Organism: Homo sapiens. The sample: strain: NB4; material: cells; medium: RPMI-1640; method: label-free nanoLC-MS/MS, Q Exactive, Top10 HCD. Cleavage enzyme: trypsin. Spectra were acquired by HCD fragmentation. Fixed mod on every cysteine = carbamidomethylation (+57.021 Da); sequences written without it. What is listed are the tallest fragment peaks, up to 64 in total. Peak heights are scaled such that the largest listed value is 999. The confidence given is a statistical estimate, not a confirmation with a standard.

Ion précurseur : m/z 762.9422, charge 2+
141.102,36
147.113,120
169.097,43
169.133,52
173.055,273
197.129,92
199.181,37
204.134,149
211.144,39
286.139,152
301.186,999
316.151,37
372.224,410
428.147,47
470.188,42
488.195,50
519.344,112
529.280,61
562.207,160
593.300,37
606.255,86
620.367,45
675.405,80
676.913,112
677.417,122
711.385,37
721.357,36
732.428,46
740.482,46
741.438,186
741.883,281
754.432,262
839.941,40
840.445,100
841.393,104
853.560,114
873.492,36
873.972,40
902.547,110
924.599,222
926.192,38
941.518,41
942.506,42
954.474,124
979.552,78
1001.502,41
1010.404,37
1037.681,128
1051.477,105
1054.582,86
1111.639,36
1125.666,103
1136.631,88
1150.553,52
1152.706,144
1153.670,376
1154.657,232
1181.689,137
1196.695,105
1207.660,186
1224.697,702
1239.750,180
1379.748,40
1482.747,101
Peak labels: 147.11 -> y1, 204.13 -> y2, 301.19 -> y3, 372.22 -> y4, 740.48 -> y7, 853.56 -> y8, 924.60 -> y9, 1037.68 -> y10, 519.34 -> y10^2, 1152.71 -> y11, 1239.75 -> y12, 620.37 -> y12^2, 676.91 -> y13^2, 173.06 -> b1, 286.14 -> b2, 488.20 -> b4, 1054.58 -> b9, 1153.67 -> b10, 1224.70 -> b11, 470.19 -> b4-18, 1136.63 -> b10-17, 1207.66 -> b11-17, 1125.67 -> a10, 1196.70 -> a11, 754.43 -> parent-17^2, 141.10 -> int AP-28, 169.10 -> int AP, 316.15 -> int LSD, 677.42 -> y13^2+i
Peptide call: [+43.0058]-ELSDIALRIVAPGK (99%)
Theoretical neutral mass: 1523.8671 Da | Precursor mass error: +1.8 ppm | Share of listed intensity explained: 66% | Backbone bonds with an ion: 12 of 13 | From protein: Fructose-bisphosphate aldolase C (ALDOC, P09972) | Organism: Homo sapiens | Order taken from the database: R8-I9